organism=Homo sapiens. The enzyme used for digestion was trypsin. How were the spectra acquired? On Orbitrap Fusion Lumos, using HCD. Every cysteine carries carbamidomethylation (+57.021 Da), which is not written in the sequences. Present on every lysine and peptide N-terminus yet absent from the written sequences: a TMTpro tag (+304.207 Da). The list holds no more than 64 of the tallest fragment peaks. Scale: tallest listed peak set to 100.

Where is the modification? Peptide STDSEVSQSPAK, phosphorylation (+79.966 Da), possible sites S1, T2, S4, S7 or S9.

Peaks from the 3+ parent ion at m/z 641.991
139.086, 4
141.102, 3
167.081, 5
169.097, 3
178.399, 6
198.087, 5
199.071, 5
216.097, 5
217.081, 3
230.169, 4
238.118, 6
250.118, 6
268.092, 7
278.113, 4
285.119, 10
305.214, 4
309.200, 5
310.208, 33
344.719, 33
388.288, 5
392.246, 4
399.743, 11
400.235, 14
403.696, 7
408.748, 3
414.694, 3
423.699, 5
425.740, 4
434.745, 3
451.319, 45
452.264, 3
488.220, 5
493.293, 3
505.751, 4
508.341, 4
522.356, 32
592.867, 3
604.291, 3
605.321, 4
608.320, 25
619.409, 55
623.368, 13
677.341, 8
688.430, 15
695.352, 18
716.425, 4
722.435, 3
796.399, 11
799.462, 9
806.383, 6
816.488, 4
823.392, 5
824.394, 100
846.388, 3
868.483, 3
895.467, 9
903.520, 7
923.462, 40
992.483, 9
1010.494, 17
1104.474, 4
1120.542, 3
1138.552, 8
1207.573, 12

When tested against b7 at 1010.494 and b8 at 1138.552, the placement at S9 holds and the placement at S7 does not. For b4 at 695.352, b5 at 824.394 and b6 at 923.462, S9 gives a match and placement on S4 gives none. The modification must be on S9, not on T2, to fit b3 at 608.320, b5 at 824.394 and b6 at 923.462. The modified residue is S9: STDSEVSQS[Phospho]PAK.

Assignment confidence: confident
Labelled peaks: y1 at 451.319; y2 at 522.356; y3 at 619.409; y3++ at 310.208; b1 at 392.246; b2 at 493.293; b3 at 608.320; b4 at 695.352; b5 at 824.394; b6 at 923.462; b7 at 1010.494; b8 at 1138.552; y4-H3PO4 at 688.430; y4-H3PO4++ at 344.719; y5-H3PO4 at 816.488; y5-H3PO4++ at 408.748; y6-H3PO4 at 903.520; y6-H3PO4++ at 452.264; b4-H2O at 677.341; b5-H2O at 806.383; b7-H2O at 992.483; b8-H2O at 1120.542; b9-H3PO4 at 1207.573; a5 at 796.399; a6 at 895.467; PA-CO internal at 141.102; PA internal at 169.097; SQ-H2O internal at 198.087; TD-H2O internal at 199.071; SQ internal at 216.097; TD internal at 217.081; intact tag at 305.214